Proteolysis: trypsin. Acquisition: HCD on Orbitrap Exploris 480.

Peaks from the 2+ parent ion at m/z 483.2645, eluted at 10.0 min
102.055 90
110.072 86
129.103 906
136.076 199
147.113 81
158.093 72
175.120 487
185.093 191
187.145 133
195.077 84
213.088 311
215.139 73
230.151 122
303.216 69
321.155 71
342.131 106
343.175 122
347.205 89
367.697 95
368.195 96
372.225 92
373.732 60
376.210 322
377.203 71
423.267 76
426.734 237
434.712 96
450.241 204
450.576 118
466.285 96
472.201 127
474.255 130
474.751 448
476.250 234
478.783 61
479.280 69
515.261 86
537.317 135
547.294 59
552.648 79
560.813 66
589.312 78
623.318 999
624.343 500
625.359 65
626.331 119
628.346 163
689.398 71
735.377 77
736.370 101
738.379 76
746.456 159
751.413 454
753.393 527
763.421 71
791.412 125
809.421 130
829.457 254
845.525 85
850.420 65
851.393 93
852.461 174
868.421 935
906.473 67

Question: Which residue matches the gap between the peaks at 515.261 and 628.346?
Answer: The spacing of 113.085 matches leucine or isoleucine (L/I), whose residue mass is 113.084.

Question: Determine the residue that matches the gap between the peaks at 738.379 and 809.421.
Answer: The match is alanine (A): gap 71.042, residue mass 71.037.

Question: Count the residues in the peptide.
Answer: Length: 8 residues.

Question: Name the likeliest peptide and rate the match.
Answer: {"RADTALYR": "99%"}

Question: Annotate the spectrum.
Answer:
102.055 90 n/a
110.072 86 n/a
129.103 906 n/a
136.076 199 immonium Y
147.113 81 n/a
158.093 72 y1-NH3
175.120 487 y1
185.093 191 n/a
187.145 133 n/a
195.077 84 n/a
213.088 311 n/a
215.139 73 n/a
230.151 122 n/a
303.216 69 n/a
321.155 71 y2-NH3
342.131 106 n/a
343.175 122 b3
347.205 89 n/a
367.697 95 n/a
368.195 96 n/a
372.225 92 n/a
373.732 60 n/a
376.210 322 n/a
377.203 71 n/a
423.267 76 n/a
426.734 237 n/a
434.712 96 n/a
450.241 204 n/a
450.576 118 n/a
466.285 96 n/a
472.201 127 n/a
474.255 130 p-H2O++
474.751 448 p-NH3++
476.250 234 n/a
478.783 61 n/a
479.280 69 n/a
515.261 86 b5
537.317 135 n/a
547.294 59 n/a
552.648 79 n/a
560.813 66 n/a
589.312 78 n/a
623.318 999 n/a
624.343 500 n/a
625.359 65 n/a
626.331 119 n/a
628.346 163 b6
689.398 71 n/a
735.377 77 n/a
736.370 101 n/a
738.379 76 y6
746.456 159 n/a
751.413 454 n/a
753.393 527 n/a
763.421 71 n/a
791.412 125 b7
809.421 130 y7
829.457 254 n/a
845.525 85 n/a
850.420 65 n/a
851.393 93 n/a
852.461 174 n/a
868.421 935 n/a
906.473 67 n/a

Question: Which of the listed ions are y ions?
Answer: y1, y6 and y7.